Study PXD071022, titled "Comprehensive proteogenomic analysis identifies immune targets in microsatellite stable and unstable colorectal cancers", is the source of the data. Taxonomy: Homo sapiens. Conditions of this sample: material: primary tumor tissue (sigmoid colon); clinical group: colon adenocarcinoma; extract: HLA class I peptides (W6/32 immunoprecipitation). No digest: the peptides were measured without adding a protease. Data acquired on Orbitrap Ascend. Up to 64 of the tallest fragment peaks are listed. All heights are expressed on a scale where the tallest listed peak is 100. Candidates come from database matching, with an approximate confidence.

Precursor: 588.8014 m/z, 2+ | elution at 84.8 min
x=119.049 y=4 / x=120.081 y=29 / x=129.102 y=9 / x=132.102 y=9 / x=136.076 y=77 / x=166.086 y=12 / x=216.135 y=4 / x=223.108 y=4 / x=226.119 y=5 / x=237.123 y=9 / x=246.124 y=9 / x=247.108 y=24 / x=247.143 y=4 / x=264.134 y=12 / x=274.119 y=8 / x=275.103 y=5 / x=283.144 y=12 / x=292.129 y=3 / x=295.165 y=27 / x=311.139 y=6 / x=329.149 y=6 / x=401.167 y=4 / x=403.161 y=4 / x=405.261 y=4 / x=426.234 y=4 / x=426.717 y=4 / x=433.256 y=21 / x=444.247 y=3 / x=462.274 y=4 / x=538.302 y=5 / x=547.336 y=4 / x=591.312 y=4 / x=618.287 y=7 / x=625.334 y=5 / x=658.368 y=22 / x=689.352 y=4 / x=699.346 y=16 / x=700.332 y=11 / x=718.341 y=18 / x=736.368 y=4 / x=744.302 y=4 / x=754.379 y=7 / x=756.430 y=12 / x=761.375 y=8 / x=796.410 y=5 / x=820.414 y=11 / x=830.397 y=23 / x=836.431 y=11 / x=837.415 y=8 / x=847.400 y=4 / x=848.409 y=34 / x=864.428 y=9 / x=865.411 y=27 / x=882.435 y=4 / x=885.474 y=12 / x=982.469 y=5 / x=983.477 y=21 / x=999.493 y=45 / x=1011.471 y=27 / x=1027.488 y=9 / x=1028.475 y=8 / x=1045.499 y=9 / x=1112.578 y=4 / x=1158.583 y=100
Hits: {"QYESKVFYL": "confident, 99%"}
Molecular formula: C57H81N11O16; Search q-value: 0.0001; Residues the ladder does not order: Q1-Y2, S4-F7
Assigned peaks:
m/z 132.102: y1
m/z 295.165: y2
m/z 756.430: y6
m/z 885.474: y7
m/z 292.129: b2
m/z 882.435: b7
m/z 1045.499: b8
m/z 274.119: b2-H2O
m/z 275.103: b2-NH3
m/z 403.161: b3-H2O
m/z 618.287: b5-H2O
m/z 718.341: b6-NH3
m/z 864.428: b7-H2O
m/z 865.411: b7-NH3
m/z 1027.488: b8-H2O
m/z 1028.475: b8-NH3
m/z 264.134: a2
m/z 444.247: internal-ESKV
m/z 462.274: internal-SKVF
m/z 538.302: internal-KVFY
m/z 120.081: imm F
m/z 136.076: imm Y
Probable co-eluting peptide: RYLPQCSYF (2+), giving y1 166.086, y2 329.149, b3 433.256, b5 658.368, y6 744.302, b6 761.375, b7 848.409, b8 1011.471